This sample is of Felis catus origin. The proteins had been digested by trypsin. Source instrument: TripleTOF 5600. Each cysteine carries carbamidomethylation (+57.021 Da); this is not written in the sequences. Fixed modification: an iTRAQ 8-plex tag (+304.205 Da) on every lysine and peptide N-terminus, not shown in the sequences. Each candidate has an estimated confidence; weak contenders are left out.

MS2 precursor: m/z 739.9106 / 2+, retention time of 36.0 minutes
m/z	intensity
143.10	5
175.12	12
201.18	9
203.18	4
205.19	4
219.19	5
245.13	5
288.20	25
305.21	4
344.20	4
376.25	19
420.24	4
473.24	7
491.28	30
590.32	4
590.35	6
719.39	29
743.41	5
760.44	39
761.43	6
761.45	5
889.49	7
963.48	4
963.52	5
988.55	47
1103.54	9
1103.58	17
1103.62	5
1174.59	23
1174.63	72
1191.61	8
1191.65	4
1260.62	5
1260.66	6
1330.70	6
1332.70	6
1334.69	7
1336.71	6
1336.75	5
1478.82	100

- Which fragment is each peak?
  1478.82 -> precursor; 988.55 -> y8; 760.44 -> y6; 491.28 -> b2; 719.39 -> b4; 288.20 -> y2; 376.25 -> b1; 1103.58 -> y9; 175.12 -> y1; 1191.61 -> b8; 889.49 -> y7; 473.24 -> int(VEPF); 590.35 -> b3; 963.52 -> b6; 245.13 -> int(PF); 743.41 -> y6-NH3; 344.20 -> int(PFV)

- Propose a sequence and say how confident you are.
  * ADVEPFVELR, 99%

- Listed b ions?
  b1, b2, b3, b4, b6 and b8.

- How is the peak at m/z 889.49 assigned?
  mz=889.49; ion=y7; description=the last 7 residues (EPFVELR), charge 1+

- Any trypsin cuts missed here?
  None were missed.

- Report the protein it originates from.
  C-X-C motif chemokine (PPBP, A0ABI7X6W7), residues 40 to 49.